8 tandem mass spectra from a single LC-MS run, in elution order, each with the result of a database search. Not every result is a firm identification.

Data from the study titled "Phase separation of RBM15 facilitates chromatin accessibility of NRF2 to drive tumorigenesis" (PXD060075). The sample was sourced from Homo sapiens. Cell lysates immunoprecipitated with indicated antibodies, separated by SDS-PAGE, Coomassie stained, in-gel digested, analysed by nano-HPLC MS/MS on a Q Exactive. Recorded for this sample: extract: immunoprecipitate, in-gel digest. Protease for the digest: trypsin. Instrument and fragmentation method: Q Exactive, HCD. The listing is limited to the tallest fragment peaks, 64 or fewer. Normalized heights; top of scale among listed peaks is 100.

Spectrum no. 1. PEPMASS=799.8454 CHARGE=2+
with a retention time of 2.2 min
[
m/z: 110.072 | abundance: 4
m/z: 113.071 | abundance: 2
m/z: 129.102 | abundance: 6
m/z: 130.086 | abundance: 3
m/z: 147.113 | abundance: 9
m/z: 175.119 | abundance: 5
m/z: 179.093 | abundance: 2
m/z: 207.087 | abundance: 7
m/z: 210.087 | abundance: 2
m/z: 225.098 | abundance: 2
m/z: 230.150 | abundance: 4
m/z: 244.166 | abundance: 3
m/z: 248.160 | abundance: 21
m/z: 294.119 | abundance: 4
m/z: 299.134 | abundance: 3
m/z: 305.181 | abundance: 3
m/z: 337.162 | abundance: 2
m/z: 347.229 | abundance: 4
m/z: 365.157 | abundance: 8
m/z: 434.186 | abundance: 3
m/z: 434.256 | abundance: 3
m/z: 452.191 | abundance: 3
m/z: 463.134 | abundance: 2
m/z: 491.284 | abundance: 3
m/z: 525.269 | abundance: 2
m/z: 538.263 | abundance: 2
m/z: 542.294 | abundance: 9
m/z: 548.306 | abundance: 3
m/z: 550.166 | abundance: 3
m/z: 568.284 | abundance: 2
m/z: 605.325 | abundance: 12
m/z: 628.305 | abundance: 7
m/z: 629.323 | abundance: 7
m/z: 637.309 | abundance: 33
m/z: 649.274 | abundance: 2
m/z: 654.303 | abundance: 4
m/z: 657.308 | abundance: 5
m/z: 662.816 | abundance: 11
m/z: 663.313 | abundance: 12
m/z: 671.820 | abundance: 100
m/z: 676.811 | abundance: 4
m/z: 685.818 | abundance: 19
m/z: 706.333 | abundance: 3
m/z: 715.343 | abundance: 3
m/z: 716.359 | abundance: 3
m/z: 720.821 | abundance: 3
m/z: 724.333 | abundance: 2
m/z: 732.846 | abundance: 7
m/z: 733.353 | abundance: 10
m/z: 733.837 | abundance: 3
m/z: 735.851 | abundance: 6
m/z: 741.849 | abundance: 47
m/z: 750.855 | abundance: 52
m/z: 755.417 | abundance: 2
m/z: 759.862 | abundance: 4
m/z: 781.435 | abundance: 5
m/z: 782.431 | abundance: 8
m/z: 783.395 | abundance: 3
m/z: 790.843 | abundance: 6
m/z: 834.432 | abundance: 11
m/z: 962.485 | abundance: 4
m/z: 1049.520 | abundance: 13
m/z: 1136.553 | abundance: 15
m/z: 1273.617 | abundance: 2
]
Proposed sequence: ASS[Phospho]HSSQTQGGGSVTK
Assignment confidence: 0.80
Other contenders: AS[Phospho]SHSSQTQGGGSVTK - 0.15
The doubt is over which residue is modified.
Matched peaks (first sequence): 147.113 = y(1) | 248.160 = y(2) | 347.229 = y(3) | 434.256 = y(4) | 491.284 = y(5) | 548.306 = y(6) | 605.325 = y(7) | 834.432 = y(9) | 962.485 = y(10) | 1049.520 = y(11) | 525.269 = y(11)^2+ | 1136.553 = y(12) | 1273.617 = y(13) | 637.309 = y(13)^2+ | 463.134 = b(4) | 550.166 = b(5) | 129.102 = y(1)-H2O | 130.086 = y(1)-NH3 | 230.150 = y(2)-H2O | 716.359 = y(8)-NH3 | 628.305 = y(13)-H2O^2+ | 671.820 = y(14)-H3PO4^2+ | 715.343 = y(15)-H3PO4^2+ | 365.157 = b(4)-H3PO4 | 452.191 = b(5)-H3PO4 | 750.855 = prec-H3PO4^2+ | 790.843 = prec-H2O^2+ | 207.087 = internal HS-H2O | 225.098 = internal HS | 110.072 = immonium H

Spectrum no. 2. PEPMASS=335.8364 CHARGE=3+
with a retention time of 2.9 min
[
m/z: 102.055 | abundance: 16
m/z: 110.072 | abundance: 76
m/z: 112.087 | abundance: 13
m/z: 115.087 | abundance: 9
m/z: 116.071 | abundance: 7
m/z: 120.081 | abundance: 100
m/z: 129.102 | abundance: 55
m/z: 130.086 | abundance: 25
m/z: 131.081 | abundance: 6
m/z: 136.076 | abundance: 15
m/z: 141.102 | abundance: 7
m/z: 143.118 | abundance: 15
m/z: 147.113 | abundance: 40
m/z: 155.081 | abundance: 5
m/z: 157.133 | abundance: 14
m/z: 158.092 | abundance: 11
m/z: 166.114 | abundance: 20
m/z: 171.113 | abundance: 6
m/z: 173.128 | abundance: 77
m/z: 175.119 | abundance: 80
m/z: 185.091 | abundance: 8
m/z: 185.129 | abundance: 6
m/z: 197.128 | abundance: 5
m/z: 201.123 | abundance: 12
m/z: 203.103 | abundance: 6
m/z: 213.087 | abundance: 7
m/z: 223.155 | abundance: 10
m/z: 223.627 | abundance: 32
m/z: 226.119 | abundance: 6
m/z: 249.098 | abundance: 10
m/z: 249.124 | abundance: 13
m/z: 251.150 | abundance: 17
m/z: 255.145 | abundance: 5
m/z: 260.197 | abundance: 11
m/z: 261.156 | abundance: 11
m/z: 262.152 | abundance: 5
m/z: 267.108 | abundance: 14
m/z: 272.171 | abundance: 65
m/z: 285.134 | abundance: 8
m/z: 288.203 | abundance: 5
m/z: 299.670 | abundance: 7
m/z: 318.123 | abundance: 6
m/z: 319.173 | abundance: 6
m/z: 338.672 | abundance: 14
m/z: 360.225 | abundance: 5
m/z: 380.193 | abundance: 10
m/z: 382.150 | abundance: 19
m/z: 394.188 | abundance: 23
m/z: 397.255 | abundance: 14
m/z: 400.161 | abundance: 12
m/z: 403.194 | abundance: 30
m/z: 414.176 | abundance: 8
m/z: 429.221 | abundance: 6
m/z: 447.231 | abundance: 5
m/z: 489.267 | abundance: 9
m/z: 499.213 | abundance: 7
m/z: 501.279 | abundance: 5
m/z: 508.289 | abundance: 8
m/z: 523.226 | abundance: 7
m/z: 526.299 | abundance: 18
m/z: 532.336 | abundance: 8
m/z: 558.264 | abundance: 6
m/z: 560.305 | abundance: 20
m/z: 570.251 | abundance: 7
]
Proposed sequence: SLETEN[Deamidated]RR
Assignment confidence: 0.98
Modifications: deamidation on N6
Bond coverage: 5 of 7
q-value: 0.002
Matched peaks: 175.119 = y(1) | 166.114 = y(2)^2+ | 223.627 = y(3)^2+ | 338.672 = y(5)^2+ | 226.119 = y(5)^3+ | 403.194 = y(6)^2+ | 201.123 = b(2) | 158.092 = y(1)-NH3 | 429.221 = y(3)-NH3 | 558.264 = y(4)-NH3 | 394.188 = y(6)-H2O^2+ | 173.128 = a(2) | 102.055 = immonium E | 112.087 = immonium R-NH3

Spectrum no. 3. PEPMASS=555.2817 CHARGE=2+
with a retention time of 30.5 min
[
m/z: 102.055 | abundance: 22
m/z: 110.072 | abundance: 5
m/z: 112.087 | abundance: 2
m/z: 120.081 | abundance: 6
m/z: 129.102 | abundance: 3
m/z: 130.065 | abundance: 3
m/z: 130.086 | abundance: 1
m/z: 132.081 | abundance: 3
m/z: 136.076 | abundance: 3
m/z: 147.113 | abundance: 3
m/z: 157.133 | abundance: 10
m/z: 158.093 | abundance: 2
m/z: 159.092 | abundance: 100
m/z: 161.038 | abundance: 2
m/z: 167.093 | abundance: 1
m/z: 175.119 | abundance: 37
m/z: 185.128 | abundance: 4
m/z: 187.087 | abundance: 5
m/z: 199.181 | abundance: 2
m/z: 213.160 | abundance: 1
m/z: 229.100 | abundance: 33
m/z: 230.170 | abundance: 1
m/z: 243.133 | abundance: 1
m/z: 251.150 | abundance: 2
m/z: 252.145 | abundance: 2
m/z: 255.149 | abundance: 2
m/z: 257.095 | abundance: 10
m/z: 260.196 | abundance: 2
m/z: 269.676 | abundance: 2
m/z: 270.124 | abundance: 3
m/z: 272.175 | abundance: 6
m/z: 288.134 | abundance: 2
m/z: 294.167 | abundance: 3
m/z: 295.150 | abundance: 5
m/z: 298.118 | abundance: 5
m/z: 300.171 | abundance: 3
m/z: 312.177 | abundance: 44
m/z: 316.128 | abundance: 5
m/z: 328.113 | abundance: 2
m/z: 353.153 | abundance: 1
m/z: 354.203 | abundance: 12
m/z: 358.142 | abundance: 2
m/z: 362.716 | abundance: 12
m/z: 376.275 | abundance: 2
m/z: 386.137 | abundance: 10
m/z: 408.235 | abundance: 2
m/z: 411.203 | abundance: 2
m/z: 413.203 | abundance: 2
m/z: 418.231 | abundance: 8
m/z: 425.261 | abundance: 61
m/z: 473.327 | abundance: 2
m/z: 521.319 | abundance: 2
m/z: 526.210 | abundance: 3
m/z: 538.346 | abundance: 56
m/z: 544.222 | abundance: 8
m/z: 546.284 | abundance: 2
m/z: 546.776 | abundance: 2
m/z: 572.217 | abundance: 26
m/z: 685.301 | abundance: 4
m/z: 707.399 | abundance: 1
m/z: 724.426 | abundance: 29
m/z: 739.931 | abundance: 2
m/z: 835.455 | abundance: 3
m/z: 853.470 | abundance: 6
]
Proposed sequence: C[Pyro-carbamidomethyl]LEWLIHR
Assignment confidence: 0.75
Other contenders: something unlisted - 0.25
Matched peaks: 175.119 = y(1) | 312.177 = y(2) | 425.261 = y(3) | 538.346 = y(4) | 269.676 = y(4)^2+ | 724.426 = y(5) | 362.716 = y(5)^2+ | 853.470 = y(6) | 257.095 = b(2) | 386.137 = b(3) | 572.217 = b(4) | 685.301 = b(5) | 158.093 = y(1)-NH3 | 294.167 = y(2)-H2O | 295.150 = y(2)-NH3 | 408.235 = y(3)-NH3 | 521.319 = y(4)-NH3 | 707.399 = y(5)-NH3 | 354.203 = y(5)-NH3^2+ | 835.455 = y(6)-H2O | 418.231 = y(6)-H2O^2+ | 229.100 = a(2) | 358.142 = a(3) | 544.222 = a(4) | 243.133 = internal LE | 251.150 = internal IH | 272.175 = internal WL-CO | 288.134 = internal EW-CO | 298.118 = internal EW-H2O | 300.171 = internal WL | 316.128 = internal EW | 102.055 = immonium E | 110.072 = immonium H | 112.087 = immonium R-NH3 | 159.092 = immonium W

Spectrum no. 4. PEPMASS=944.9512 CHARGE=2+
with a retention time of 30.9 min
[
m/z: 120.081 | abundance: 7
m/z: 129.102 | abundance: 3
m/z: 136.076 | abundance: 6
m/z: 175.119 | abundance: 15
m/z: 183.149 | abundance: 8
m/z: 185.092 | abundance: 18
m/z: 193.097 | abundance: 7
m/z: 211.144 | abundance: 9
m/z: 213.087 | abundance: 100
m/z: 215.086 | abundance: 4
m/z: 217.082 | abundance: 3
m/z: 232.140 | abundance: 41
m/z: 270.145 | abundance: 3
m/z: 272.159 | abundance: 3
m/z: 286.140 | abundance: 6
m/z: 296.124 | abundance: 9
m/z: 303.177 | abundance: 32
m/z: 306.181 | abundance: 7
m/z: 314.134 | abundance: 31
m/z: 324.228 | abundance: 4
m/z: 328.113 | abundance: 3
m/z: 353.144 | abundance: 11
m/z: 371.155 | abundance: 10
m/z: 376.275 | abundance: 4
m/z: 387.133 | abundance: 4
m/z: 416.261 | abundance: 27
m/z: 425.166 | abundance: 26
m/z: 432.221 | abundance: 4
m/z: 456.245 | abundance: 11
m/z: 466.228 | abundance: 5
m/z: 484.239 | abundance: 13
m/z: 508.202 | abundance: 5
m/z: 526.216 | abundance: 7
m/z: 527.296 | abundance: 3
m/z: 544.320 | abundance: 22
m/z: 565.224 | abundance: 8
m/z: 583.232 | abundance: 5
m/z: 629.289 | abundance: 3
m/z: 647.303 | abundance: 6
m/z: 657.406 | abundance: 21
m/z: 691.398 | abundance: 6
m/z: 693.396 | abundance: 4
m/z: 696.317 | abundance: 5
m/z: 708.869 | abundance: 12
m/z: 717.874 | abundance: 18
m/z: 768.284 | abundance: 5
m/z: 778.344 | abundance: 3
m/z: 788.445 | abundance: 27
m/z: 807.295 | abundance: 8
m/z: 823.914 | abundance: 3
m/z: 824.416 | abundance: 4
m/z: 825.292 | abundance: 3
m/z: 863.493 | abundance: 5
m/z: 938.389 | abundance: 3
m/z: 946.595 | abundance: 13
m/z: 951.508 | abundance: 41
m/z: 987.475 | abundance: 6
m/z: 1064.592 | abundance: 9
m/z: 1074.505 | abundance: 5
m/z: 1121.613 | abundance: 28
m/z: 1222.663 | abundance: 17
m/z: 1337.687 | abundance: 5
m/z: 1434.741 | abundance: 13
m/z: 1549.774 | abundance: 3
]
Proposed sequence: C[Pyro-carbamidomethyl]VPDPDTGLYMLQLAGR
Assignment confidence: 0.75
Other contenders: something unlisted - 0.25
Matched peaks: 175.119 = y(1) | 232.140 = y(2) | 303.177 = y(3) | 416.261 = y(4) | 544.320 = y(5) | 657.406 = y(6) | 788.445 = y(7) | 951.508 = y(8) | 1064.592 = y(9) | 1121.613 = y(10) | 1222.663 = y(11) | 1337.687 = y(12) | 1434.741 = y(13) | 717.874 = y(13)^2+ | 1549.774 = y(14) | 823.914 = y(15)^2+ | 768.284 = b(7) | 938.389 = b(9) | 527.296 = y(5)-NH3 | 708.869 = y(13)-H2O^2+ | 807.295 = b(8)-H2O | 215.086 = a(2) | 185.092 = internal PD-CO | 213.087 = internal PD | 217.082 = internal DT | 272.159 = internal TGL | 296.124 = internal PDT-H2O | 314.134 = internal PDT | 328.113 = internal DPD | 371.155 = internal PDTG | 425.166 = internal PDPD | 484.239 = internal PDTGL | 526.216 = internal PDPDT | 583.232 = internal PDPDTG | 647.303 = internal PDTGLY | 136.076 = immonium Y | 824.416 = y(15)^2+ isotope

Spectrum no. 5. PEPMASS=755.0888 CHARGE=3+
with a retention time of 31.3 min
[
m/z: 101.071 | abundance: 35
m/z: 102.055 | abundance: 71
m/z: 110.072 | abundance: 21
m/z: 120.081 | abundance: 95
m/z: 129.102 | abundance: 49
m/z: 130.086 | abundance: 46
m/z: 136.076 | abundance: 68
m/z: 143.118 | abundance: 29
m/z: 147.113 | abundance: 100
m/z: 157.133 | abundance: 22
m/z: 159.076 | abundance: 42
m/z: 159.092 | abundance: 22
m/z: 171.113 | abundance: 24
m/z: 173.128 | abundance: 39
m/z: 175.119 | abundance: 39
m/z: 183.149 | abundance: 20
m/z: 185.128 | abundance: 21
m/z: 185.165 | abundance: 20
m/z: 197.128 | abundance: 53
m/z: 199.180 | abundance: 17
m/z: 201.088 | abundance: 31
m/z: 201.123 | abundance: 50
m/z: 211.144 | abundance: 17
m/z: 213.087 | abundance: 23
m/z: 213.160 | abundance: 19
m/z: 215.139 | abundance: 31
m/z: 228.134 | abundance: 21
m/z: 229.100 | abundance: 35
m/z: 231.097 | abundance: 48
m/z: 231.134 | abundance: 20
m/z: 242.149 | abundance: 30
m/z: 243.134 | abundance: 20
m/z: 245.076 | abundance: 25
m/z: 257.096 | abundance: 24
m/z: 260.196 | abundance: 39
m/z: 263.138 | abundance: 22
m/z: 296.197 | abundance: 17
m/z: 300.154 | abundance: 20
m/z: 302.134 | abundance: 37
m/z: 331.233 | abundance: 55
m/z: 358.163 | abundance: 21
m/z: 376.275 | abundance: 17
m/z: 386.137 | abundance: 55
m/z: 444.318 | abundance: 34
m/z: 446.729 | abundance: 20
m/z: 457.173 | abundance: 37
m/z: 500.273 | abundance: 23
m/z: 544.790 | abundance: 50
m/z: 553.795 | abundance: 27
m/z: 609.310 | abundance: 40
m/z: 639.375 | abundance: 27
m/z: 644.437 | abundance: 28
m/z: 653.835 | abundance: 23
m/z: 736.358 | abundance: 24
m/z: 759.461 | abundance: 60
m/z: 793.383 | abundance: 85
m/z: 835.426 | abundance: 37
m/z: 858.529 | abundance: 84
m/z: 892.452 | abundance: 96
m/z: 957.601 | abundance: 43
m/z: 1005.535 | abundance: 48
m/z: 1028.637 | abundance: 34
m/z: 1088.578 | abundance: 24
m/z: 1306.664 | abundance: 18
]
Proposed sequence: VH[Carbamidomethyl]AELADVLTEAVVDSILAIK
Assignment confidence: 0.55
Other contenders: VHAE[Carbamidomethyl]LADVLTEAVVDSILAIK - 0.10; something unlisted - 0.35
The doubt is over which residue is modified.
Matched peaks (first sequence): 147.113 = y(1) | 260.196 = y(2) | 331.233 = y(3) | 444.318 = y(4) | 644.437 = y(6) | 759.461 = y(7) | 858.529 = y(8) | 957.601 = y(9) | 1028.637 = y(10) | 793.383 = b(7) | 892.452 = b(8) | 446.729 = b(8)^2+ | 1005.535 = b(9) | 553.795 = b(10)^2+ | 1306.664 = b(12) | 653.835 = b(12)^2+ | 129.102 = y(1)-H2O | 130.086 = y(1)-NH3 | 1088.578 = b(10)-H2O | 544.790 = b(10)-H2O^2+ | 609.310 = b(11)-H2O^2+ | 143.118 = internal AV-CO | 157.133 = internal LA-CO | 171.113 = internal AV | 173.128 = internal SI-CO | 185.128 = internal LA | 185.165 = internal VL-CO | 197.128 = internal LT-H2O | 201.088 = internal AE | 201.123 = internal SI | 213.087 = internal TE-H2O | 213.160 = internal VL | 215.139 = internal LT | 231.097 = internal TE | 243.134 = internal EL | 300.154 = internal LAD | 302.134 = internal TEA | 102.055 = immonium E | 110.072 = immonium H

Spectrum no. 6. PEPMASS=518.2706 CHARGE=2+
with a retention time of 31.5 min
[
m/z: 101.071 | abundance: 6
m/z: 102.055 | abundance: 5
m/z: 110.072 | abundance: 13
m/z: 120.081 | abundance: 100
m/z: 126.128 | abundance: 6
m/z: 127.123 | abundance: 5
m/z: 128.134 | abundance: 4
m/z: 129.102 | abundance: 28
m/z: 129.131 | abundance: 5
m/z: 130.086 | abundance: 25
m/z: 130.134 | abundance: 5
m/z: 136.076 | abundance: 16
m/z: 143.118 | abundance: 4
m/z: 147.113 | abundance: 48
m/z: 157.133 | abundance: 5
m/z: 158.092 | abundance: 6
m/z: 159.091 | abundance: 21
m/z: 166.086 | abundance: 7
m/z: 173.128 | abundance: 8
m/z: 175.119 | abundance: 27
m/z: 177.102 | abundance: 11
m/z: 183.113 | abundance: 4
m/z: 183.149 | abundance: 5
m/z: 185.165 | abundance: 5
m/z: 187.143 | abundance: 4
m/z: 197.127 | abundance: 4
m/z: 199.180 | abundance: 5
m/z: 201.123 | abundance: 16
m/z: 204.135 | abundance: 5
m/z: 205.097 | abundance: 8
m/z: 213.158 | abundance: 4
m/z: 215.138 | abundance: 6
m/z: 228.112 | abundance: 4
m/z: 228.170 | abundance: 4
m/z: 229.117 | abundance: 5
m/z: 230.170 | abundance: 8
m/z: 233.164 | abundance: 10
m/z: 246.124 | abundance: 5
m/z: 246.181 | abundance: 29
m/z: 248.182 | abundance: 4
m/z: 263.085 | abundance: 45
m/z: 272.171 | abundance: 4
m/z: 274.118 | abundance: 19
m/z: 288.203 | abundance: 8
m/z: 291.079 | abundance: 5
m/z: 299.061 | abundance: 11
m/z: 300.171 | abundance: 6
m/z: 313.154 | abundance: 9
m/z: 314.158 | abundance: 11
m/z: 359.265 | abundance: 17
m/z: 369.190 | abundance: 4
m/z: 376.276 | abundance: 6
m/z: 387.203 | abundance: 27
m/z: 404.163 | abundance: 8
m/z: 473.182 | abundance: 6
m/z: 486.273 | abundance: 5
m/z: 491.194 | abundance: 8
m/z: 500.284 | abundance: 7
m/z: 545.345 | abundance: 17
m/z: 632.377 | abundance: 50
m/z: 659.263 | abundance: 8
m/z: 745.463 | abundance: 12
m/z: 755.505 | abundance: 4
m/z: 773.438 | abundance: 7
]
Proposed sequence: C[Pyro-carbamidomethyl]FLSWLVK
Assignment confidence: 0.75
Other contenders: something unlisted - 0.25
Matched peaks: 147.113 = y(1) | 246.181 = y(2) | 359.265 = y(3) | 545.345 = y(4) | 632.377 = y(5) | 745.463 = y(6) | 291.079 = b(2) | 404.163 = b(3) | 491.194 = b(4) | 129.102 = y(1)-H2O | 130.086 = y(1)-NH3 | 228.170 = y(2)-H2O | 473.182 = b(4)-H2O | 659.263 = b(5)-H2O | 263.085 = a(2) | 173.128 = internal LS-CO | 183.113 = internal LS-H2O | 185.165 = internal LV-CO | 201.123 = internal LS | 213.158 = internal LV | 246.124 = internal SW-CO | 274.118 = internal SW | 300.171 = internal WL | 369.190 = internal LSW-H2O | 387.203 = internal LSW | 486.273 = internal SWLV | 500.284 = internal LSWL | 120.081 = immonium F | 159.091 = immonium W

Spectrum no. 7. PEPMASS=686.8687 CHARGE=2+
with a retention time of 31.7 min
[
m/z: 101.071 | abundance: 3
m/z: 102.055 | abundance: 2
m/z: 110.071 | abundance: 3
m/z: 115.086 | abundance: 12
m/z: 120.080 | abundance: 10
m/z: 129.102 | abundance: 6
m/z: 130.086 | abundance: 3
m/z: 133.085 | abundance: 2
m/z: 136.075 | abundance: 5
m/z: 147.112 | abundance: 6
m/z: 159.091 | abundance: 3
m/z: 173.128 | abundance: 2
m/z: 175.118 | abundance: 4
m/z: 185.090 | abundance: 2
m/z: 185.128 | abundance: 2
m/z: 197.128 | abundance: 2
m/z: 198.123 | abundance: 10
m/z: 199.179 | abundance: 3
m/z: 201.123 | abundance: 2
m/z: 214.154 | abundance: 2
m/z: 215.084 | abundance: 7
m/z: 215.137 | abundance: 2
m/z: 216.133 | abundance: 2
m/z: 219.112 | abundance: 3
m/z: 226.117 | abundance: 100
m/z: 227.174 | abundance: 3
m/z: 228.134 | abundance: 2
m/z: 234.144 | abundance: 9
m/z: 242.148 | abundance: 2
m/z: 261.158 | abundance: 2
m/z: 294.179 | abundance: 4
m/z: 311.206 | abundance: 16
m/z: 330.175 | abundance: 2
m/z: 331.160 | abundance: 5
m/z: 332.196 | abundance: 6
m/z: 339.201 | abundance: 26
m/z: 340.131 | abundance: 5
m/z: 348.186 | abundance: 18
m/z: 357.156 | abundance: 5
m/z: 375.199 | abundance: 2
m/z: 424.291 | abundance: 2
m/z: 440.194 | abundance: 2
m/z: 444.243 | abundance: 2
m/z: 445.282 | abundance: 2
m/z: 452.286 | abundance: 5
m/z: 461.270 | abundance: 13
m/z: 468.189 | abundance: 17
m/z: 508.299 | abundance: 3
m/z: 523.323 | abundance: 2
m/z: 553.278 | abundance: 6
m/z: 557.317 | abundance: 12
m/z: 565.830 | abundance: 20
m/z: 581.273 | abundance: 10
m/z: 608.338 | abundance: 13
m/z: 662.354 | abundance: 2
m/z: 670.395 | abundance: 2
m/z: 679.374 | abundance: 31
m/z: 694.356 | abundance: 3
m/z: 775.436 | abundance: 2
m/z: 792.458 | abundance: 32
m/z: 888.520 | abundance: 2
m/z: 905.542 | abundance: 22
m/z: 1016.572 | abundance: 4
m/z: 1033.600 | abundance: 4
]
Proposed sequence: C[Pyro-carbamidomethyl]VPQIIAFLNSK
Assignment confidence: 0.75
Other contenders: something unlisted - 0.25
Matched peaks: 147.112 = y(1) | 234.144 = y(2) | 348.186 = y(3) | 461.270 = y(4) | 608.338 = y(5) | 679.374 = y(6) | 792.458 = y(7) | 905.542 = y(8) | 1033.600 = y(9) | 565.830 = y(10)^2+ | 340.131 = b(3) | 468.189 = b(4) | 581.273 = b(5) | 694.356 = b(6) | 129.102 = y(1)-H2O | 130.086 = y(1)-NH3 | 216.133 = y(2)-H2O | 330.175 = y(3)-H2O | 331.160 = y(3)-NH3 | 444.243 = y(4)-NH3 | 662.354 = y(6)-NH3 | 775.436 = y(7)-NH3 | 888.520 = y(8)-NH3 | 1016.572 = y(9)-NH3 | 508.299 = y(9)-H2O^2+ | 557.317 = y(10)-NH3^2+ | 215.084 = a(2) | 440.194 = a(4) | 553.278 = a(5) | 185.128 = internal IA | 197.128 = internal VP | 198.123 = internal PQ-CO | 199.179 = internal II-CO | 214.154 = internal QI-CO | 219.112 = internal AF | 226.117 = internal PQ | 227.174 = internal II | 228.134 = internal LN | 242.148 = internal QI | 261.158 = internal FL | 332.196 = internal IAF | 339.201 = internal PQI | 375.199 = internal FLN | 445.282 = internal IIAF | 452.286 = internal PQII | 523.323 = internal PQIIA | 101.071 = immonium Q | 120.080 = immonium F

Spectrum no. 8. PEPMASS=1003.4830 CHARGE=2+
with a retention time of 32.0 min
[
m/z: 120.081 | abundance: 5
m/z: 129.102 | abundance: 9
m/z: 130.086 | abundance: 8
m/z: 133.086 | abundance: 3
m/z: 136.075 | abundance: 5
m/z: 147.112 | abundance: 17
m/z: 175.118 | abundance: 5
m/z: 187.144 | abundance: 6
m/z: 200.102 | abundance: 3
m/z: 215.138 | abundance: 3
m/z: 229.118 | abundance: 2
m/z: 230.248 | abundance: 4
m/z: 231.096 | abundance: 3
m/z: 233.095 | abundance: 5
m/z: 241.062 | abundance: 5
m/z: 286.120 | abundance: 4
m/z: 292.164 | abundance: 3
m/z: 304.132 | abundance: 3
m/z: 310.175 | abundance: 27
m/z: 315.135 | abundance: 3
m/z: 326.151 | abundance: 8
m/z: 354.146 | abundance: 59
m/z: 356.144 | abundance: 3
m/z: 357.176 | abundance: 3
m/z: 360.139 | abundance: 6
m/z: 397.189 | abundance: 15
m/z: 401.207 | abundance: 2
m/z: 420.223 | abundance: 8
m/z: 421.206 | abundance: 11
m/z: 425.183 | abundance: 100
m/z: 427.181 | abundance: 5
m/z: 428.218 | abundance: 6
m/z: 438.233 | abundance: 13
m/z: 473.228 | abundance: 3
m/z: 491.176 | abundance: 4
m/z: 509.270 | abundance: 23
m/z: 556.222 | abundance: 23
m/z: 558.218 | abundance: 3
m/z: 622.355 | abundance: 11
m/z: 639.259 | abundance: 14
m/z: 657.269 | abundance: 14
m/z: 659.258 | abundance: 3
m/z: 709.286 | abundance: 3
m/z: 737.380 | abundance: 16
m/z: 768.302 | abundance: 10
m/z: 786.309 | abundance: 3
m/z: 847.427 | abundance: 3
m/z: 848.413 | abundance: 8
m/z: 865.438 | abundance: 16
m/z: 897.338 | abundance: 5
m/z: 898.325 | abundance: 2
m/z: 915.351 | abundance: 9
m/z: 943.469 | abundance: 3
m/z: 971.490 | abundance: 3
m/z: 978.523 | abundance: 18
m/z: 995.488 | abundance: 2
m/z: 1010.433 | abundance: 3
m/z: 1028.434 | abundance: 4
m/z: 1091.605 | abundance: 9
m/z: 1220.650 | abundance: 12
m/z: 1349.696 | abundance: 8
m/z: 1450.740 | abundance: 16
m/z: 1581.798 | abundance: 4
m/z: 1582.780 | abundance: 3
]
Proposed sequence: C[Pyro-carbamidomethyl]PLAMTEELLQDLAQYK
Assignment confidence: 0.75
Other contenders: something unlisted - 0.25
Matched peaks: 147.112 = y(1) | 310.175 = y(2) | 438.233 = y(3) | 509.270 = y(4) | 622.355 = y(5) | 737.380 = y(6) | 865.438 = y(7) | 978.523 = y(8) | 1091.605 = y(9) | 1220.650 = y(10) | 1349.696 = y(11) | 1450.740 = y(12) | 241.062 = b(2) | 354.146 = b(3) | 425.183 = b(4) | 556.222 = b(5) | 657.269 = b(6) | 786.309 = b(7) | 915.351 = b(8) | 1028.434 = b(9) | 129.102 = y(1)-H2O | 130.086 = y(1)-NH3 | 292.164 = y(2)-H2O | 420.223 = y(3)-H2O | 421.206 = y(3)-NH3 | 847.427 = y(7)-H2O | 848.413 = y(7)-NH3 | 639.259 = b(6)-H2O | 768.302 = b(7)-H2O | 897.338 = b(8)-H2O | 1010.433 = b(9)-H2O | 326.151 = a(3) | 397.189 = a(4) | 200.102 = internal AQ | 229.118 = internal DL | 231.096 = internal TE | 233.095 = internal MT | 286.120 = internal AMT-H2O | 304.132 = internal AMT | 357.176 = internal LQD | 360.139 = internal TEE | 491.176 = internal MTEE | 136.075 = immonium Y